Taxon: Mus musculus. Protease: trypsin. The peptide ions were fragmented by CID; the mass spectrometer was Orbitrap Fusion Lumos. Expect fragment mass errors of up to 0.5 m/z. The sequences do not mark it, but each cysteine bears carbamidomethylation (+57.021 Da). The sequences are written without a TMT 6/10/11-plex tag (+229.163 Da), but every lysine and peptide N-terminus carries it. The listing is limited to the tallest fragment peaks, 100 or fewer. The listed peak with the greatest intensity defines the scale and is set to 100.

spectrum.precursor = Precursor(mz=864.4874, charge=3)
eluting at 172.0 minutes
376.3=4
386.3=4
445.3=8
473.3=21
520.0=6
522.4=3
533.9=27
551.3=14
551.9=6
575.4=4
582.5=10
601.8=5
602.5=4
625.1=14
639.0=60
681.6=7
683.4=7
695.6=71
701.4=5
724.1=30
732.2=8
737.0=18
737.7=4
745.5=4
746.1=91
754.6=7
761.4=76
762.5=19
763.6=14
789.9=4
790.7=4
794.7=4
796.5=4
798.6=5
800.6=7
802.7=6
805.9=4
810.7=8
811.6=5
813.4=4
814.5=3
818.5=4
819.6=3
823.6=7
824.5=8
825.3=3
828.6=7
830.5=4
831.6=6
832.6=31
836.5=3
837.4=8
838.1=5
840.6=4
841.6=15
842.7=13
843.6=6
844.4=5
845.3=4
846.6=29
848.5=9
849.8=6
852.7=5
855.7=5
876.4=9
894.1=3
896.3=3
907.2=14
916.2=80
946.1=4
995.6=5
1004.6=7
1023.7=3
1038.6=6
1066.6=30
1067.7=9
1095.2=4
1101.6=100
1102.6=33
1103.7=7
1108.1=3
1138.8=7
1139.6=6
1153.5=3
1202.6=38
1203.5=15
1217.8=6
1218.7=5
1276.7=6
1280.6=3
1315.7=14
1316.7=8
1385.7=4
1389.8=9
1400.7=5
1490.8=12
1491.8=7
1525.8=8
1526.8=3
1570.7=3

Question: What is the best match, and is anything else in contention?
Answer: RPGTLSPQPLLTPQDPAALSFR (99%)

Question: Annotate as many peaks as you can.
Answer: 386.3 -> b1, 533.9 -> b8 2+, 551.3 -> y10 2+, 575.4 -> y5-H2O, 582.5 -> b9 2+, 601.8 -> y11 2+, 639.0 -> b10 2+, 695.6 -> b11 2+, 737.0 -> b12-H2O 2+, 746.1 -> b12 2+, 761.4 -> y7, 762.5 -> y7 isotope, 824.5 -> b6-NH3, 825.3 -> b6-NH3 isotope, 841.6 -> b6, 876.4 -> y8, 907.2 -> b15-H2O 2+, 916.2 -> b15 2+, 1004.6 -> y9, 1066.6 -> b8, 1067.7 -> b8 isotope, 1101.6 -> y10, 1102.6 -> y10 isotope, 1202.6 -> y11, 1203.5 -> y11 isotope, 1276.7 -> b10, 1315.7 -> y12, 1316.7 -> y12 isotope, 1389.8 -> b11, 1490.8 -> b12, 1491.8 -> b12 isotope, 1525.8 -> y14, 1526.8 -> y14 isotope

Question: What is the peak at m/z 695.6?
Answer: m/z 695.6, ion b11 2+, the first 11 residues (RPGTLSPQPLL), charge 2+.